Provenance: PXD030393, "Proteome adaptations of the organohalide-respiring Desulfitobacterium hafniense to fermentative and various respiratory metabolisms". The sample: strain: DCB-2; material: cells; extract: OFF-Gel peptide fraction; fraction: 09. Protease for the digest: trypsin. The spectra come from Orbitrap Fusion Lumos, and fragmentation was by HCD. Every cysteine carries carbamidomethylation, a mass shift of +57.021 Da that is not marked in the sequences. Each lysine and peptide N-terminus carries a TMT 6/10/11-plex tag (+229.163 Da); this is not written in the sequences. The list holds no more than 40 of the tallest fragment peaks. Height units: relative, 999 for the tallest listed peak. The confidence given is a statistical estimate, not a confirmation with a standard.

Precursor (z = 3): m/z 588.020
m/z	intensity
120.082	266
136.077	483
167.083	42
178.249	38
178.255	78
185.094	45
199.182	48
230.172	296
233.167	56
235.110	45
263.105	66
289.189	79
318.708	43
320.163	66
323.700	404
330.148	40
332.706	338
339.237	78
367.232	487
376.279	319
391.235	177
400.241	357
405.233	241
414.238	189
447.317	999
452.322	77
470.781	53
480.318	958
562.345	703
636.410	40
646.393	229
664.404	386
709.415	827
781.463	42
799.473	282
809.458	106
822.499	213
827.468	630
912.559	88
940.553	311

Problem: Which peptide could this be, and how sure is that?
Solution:
1. HLPSYLIFDAK, probability 99%

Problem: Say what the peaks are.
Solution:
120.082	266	imm. F
136.077	483	imm. Y
167.083	42	internal PS-H2O
178.249	38	?
178.255	78	?
185.094	45	internal PS
199.182	48	?
230.172	296	tag ion
233.167	56	?
235.110	45	internal FD-CO
263.105	66	internal FD
289.189	79	b3++
318.708	43	?
320.163	66	?
323.700	404	b4-H2O++
330.148	40	?
332.706	338	b4++
339.237	78	a1
367.232	487	b1
376.279	319	y1
391.235	177	?
400.241	357	?
405.233	241	b5-H2O++
414.238	189	b5++
447.317	999	y2
452.322	77	a2
470.781	53	b6++
480.318	958	b2
562.345	703	y3
636.410	40	a4
646.393	229	b4-H2O
664.404	386	b4
709.415	827	y4
781.463	42	?
799.473	282	a5
809.458	106	b5-H2O
822.499	213	y5
827.468	630	b5
912.559	88	a6
940.553	311	b6

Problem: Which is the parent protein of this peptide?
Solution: Succinate dehydrogenase (Dhaf_0773, B8FWV1), residues 382 to 392.

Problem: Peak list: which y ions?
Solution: y1, y2, y3, y4 and y5.

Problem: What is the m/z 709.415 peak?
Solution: m/z: 709.415 | Ion: y4 | Description: the last 4 residues (FDAK), charge 1+

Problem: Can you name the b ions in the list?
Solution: b1, b2, b3, b4, b5 and b6.